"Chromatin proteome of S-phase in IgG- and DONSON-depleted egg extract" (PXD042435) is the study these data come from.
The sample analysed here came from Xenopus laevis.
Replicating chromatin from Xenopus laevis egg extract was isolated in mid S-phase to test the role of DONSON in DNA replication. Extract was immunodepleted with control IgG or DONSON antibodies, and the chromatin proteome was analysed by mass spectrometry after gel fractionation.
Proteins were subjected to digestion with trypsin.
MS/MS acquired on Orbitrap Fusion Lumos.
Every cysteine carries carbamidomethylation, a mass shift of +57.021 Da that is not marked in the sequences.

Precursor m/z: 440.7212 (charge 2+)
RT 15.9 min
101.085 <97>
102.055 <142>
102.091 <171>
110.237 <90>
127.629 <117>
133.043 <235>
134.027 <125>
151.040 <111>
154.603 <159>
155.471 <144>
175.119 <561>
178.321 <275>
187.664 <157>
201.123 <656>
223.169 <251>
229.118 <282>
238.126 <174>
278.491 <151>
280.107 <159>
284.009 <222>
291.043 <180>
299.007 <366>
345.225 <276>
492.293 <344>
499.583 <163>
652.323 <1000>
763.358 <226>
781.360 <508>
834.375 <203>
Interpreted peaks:
y1 175.12
y3 345.23
y4 492.29
y5 652.32
y6 781.36
b2 229.12
y6-H2O 763.36
a2 201.12
immonium E 102.06
immonium C(cam) 133.04
Assignment: VECFAVR
Match probability: 99%
Other contenders: n/a
Modified residues: only the fixed ones | Molecular formula: C38H61N11O11S | Intensity explained: 56% | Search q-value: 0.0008